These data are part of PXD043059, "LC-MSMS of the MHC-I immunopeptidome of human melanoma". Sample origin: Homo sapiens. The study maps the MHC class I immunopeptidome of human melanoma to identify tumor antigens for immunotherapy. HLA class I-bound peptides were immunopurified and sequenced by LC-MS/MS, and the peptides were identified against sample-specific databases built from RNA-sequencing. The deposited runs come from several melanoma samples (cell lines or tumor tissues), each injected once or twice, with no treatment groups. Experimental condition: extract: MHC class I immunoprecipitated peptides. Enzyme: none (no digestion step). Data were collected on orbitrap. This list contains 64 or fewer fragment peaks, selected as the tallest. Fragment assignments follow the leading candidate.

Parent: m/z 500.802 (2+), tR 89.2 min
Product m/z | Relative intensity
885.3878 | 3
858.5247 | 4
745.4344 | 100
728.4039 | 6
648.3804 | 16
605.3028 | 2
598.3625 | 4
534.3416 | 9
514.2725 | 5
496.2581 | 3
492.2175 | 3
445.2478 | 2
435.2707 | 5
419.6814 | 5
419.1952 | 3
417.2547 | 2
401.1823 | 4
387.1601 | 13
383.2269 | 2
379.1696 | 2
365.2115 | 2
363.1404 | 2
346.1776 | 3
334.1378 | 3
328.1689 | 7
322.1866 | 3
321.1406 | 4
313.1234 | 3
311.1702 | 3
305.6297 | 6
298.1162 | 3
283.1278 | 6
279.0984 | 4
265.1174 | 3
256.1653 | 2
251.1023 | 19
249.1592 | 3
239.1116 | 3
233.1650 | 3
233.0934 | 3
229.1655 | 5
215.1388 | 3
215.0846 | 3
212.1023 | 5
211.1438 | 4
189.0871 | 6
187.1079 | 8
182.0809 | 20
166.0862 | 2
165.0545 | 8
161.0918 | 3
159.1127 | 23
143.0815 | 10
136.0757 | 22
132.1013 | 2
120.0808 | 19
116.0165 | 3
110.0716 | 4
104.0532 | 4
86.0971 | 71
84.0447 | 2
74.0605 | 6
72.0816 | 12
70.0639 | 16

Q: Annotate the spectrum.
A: y1 = 166.0862, y2 = 322.1866, y3 = 435.2707, y4 = 534.3416, y5 = 648.3804, y6 = 745.4344, y7 = 858.5247, b2 = 143.0815, b3 = 256.1653, y6-NH3 = 728.4039, int(LP) = 211.1438, int(PN) = 212.1023, int(PNV) = 311.1702, imm. P = 70.0639, imm. V = 72.0816, imm. L/I = 86.0971, imm. F = 120.0808

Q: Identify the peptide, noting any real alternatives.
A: AALPNVIRF
Confidence: firm

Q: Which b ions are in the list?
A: b2 and b3.

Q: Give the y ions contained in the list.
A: y1, y2, y3, y4, y5, y6 and y7.

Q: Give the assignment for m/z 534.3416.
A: What appears at m/z 534.3416 is y4, namely the last 4 residues (VIRF), charge 1+.

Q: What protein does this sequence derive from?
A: Mucolipin-3 (MCOLN3, Q8TDD5), residues 407 to 415.